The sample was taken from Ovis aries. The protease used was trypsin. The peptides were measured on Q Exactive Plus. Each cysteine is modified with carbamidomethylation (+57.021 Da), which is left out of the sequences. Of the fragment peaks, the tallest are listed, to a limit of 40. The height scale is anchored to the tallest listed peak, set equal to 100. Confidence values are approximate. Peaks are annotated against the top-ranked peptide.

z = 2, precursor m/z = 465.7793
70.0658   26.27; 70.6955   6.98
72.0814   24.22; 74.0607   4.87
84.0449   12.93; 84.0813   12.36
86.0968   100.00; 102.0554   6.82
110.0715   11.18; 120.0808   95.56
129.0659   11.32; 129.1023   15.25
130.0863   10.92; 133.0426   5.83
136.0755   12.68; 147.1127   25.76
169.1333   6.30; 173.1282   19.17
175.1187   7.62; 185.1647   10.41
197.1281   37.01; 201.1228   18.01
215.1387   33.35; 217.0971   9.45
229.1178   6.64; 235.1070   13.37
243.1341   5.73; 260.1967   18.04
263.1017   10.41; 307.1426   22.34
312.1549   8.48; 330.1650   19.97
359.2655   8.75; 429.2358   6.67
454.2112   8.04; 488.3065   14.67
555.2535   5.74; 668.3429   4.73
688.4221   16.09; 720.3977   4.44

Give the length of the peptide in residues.
It has 8 residues.

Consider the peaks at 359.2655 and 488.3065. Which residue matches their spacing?
Between the peaks lies a gap of 129.0410, matching glutamate (E), for which the residue mass is 129.0426.

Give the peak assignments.
72.0814 [imm(V)]; 84.0449 [imm(E-H2O)]; 84.0813 [imm(K-NH3)]; 86.0968 [imm(L/I)]; 102.0554 [a1]; 129.1023 [y1-H2O]; 130.0863 [y1-NH3]; 147.1127 [y1]; 173.1282 [IS-CO internal]; 201.1228 [IS internal]; 215.1387 [a2]; 229.1178 [EV internal]; 243.1341 [b2]; 260.1967 [y2]; 312.1549 [b3-H2O]; 330.1650 [b3]; 359.2655 [y3]; 429.2358 [SLEV internal]; 488.3065 [y4]; 688.4221 [y6]

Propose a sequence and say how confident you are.
- EISLEVLK	99%

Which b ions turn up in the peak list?
b2 and b3.

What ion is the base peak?
That peak, m/z 86.0968, is imm(L/I): the immonium ion of leucine or isoleucine.

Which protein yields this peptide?
Maestro heat like repeat family member 2B (MROH2B, A0AC11B5U8), residues 430 to 437 (other genes whose proteins hold it: 1).